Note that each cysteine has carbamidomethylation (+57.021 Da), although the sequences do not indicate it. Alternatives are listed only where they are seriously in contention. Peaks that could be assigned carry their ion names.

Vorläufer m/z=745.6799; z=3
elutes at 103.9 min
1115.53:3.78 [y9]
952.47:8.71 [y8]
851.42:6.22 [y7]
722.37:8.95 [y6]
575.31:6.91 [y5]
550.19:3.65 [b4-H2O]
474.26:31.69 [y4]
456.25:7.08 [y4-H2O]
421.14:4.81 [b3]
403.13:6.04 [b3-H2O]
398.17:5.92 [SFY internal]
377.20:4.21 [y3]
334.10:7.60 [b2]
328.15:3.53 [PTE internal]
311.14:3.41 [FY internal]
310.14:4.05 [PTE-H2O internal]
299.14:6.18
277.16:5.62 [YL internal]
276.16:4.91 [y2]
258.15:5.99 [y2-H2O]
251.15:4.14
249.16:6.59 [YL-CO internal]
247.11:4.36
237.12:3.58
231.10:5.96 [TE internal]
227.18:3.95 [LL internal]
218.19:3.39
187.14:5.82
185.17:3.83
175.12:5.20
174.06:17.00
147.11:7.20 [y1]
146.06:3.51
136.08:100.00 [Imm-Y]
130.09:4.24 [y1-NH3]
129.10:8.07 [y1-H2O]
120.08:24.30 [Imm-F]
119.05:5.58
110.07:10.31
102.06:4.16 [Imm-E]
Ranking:
  DW(+31.99)SFYLLYYTEFTPTEK	90%
Mods: dioxidation on W2 | Formula: C108H143N19O33 | Precursor mass error: +3.7 ppm | Explained intensity: 80% | Bond coverage: 11 of 16 | Protein: Beta-2-microglobulin (B2M, P61769) | Measured neutral mass: 2234.018 Da | Residues the ladder does not order: D1-W2, F4-Y8

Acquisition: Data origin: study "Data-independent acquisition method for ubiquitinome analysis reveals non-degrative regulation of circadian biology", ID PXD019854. The biological material was derived from Homo sapiens. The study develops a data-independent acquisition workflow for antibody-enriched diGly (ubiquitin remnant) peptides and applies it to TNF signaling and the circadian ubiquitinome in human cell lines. The sample: strain: U2OS; material: cells; treatment: MG132 (proteasome inhibitor); dose: 10 µM; time: 4 h; medium: DMEM with 10% fetal bovine serum; extract: diGly (K-ε-GG) antibody enrichment; fraction: pool P2. Enzyme used for proteolysis: trypsin. Run on Q Exactive, fragmented with HCD.